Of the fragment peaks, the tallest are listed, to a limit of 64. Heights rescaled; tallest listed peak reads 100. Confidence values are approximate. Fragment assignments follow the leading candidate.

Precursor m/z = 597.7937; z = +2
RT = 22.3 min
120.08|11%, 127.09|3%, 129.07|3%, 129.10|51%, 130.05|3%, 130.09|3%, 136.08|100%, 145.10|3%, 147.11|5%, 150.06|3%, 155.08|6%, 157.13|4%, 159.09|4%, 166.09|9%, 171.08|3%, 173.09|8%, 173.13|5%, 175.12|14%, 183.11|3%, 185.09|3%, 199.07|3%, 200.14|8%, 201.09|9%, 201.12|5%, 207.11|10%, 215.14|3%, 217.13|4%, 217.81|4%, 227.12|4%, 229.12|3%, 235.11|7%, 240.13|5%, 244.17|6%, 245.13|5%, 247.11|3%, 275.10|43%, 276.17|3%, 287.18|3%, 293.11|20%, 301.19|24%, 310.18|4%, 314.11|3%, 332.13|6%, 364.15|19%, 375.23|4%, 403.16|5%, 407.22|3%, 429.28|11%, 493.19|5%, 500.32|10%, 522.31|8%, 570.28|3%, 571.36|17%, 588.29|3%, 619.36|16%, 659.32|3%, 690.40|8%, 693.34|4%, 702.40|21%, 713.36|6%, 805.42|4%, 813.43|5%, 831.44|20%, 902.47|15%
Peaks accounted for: y1+ (147.11), y2+ (244.17), y3+ (301.19), y4+ (429.28), y5+ (500.32), y6+ (571.36), y7+ (702.40), y8+ (831.44), y9+ (902.47), b1+ (130.05), b2+ (293.11), b3+ (364.15), b4+ (493.19), y1-H2O+ (129.10), y1-NH3+ (130.09), y8-H2O+ (813.43), y8-H2O++ (407.22), b2-H2O+ (275.10), int GP-CO (127.09), int GP (155.08), int AE-CO (173.09), int AK (200.14), int AE (201.09), int YA-CO (207.11), int YA (235.11), int AEM-H2O (314.11), int AEM (332.13), int AEMA (403.16), immonium Y (136.08)
Suggested sequence: (ac)-SYAEMAAKGPK
Confidence: confident
Also possible: none in contention
Elemental formula: C52H83N13O17S | Theoretical neutral mass: 1193.5751 Da | Precursor mass error: -1.9 ppm | Bonds covered: 10 of 10 | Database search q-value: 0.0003 | From protein: Uncharacterized protein (CC77DRAFT_1021445, A0A177DJT3) | Location: 2-12 | Precursor neutral mass: 1193.573 Da | Order not fixed by the main ion series: none

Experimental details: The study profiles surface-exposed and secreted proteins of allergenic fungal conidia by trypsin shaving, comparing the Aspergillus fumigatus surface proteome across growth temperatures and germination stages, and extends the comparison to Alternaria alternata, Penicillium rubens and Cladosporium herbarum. Recorded for this sample: organism: Alternaria alternata; material: resting conidia. The enzyme used for digestion was trypsin. Note that the instrument was Q Exactive.